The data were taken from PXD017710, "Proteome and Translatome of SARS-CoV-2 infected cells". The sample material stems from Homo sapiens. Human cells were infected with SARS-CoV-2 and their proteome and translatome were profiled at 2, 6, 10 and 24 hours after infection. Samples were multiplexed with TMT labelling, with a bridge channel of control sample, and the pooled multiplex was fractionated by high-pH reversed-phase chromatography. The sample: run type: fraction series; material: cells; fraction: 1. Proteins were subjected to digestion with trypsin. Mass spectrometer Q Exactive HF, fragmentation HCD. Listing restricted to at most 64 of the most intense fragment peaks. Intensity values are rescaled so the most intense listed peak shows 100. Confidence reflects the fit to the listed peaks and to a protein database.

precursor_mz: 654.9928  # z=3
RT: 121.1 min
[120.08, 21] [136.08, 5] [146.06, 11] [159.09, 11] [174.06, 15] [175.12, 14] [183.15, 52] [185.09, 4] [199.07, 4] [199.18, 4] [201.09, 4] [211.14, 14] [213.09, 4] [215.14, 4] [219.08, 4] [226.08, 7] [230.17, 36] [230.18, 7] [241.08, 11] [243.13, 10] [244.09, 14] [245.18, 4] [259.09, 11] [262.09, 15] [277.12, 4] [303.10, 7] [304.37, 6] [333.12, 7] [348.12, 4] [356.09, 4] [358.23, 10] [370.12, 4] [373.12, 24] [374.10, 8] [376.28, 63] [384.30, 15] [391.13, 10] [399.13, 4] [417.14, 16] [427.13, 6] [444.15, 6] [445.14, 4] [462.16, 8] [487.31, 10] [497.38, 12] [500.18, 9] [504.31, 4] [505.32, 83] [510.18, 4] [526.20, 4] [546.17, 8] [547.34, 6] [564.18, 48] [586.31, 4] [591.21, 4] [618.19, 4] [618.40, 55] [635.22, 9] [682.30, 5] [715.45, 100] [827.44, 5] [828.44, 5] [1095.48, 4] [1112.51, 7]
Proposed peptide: [Acetyl]-MENM[Oxidation]AEEELLPLEK[TMT6plex]
Chance of being right: 0.99
Modified residues: acetylation on the N-terminus, oxidation on M4 and a TMT 6/10/11-plex tag on K14; Molecular formula: C81[13C]4H140N17[15N]O30S2; Calculated mass: 1961.9529 Da; Intensity explained: 77%; Bond coverage: 9 of 13; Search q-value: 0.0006; Protein: tRNA (guanine(27)-N(2))-dimethyltransferase (TRMT1L, Q7Z2T5); Protein positions: 1-14; Stretches of unproven order: E6-L10
Assignments: 715.45 y4, 505.32 y2, 376.28 y1, 618.40 y3, 183.15 int. LP-28, 564.18 b4, 230.17 tag ion, 373.12 int. ENM[Oxidation]-18, 417.14 b3, 174.06 b1, 262.09 int. NM[Oxidation], 244.09 int. EN, 211.14 int. LP, 259.09 int. EE, 241.08 int. EE-18, 146.06 a1, 243.13 int. EL, 358.23 y4^2+, 487.31 y2-18, 391.13 int. ENM[Oxidation], 500.18 b4-64, 635.22 b5, 546.17 b4-18, 462.16 int. ENM[Oxidation]A, 303.10 b2, 226.08 int. EN-18, 333.12 int. NM[Oxidation]A, 201.09 int. AE, 215.14 int. EL-28, 399.13 b3-18, 618.19 b5-17, 348.12 int. M[Oxidation]AE, 219.08 int. M[Oxidation]A